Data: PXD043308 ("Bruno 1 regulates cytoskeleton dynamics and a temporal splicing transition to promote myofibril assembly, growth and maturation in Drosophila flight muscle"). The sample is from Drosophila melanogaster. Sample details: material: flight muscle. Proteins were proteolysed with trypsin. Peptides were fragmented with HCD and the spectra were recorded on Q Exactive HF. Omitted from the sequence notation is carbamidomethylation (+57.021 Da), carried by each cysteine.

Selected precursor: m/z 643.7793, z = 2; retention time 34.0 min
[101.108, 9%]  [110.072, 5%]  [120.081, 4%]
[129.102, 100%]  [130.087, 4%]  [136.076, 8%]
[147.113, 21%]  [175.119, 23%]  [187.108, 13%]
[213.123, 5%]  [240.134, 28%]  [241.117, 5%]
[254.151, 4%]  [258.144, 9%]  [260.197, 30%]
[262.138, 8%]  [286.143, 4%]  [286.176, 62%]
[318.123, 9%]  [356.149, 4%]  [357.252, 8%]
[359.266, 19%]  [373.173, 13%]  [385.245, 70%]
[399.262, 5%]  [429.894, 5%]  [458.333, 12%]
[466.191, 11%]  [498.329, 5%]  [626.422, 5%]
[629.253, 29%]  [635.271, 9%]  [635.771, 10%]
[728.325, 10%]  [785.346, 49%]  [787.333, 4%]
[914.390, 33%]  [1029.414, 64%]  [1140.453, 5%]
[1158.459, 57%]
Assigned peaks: 175.119 y1 +R | 466.191 y3 +MC | 629.253 y4 +Y | 728.325 y5 +V | 785.346 y6 +G | 914.390 y7 +E | 1029.414 y8 +D | 1158.459 y9 +E | 258.144 b2 +KE | 373.173 b3 +D | 318.123 y2-NH3 | 1140.453 y9-H2O | 240.134 b2-H2O | 241.117 b2-NH3 | 356.149 b3-NH3 | 101.108 a1 | 635.271 parent-NH3++ | 136.076 Imm-Y | 635.771 parent-NH3++ isotope
Ranked matches:
1. KEDEGVYMCR	0.99
Molecular formula: C52H83N15O19S2
Intensity explained: 49%
Backbone bonds with an ion: 8 of 9
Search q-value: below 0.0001
Protein: Titin (sls, Q9I7U4)
Protein positions: 2423-2432
Residues the ladder does not order: M8-C9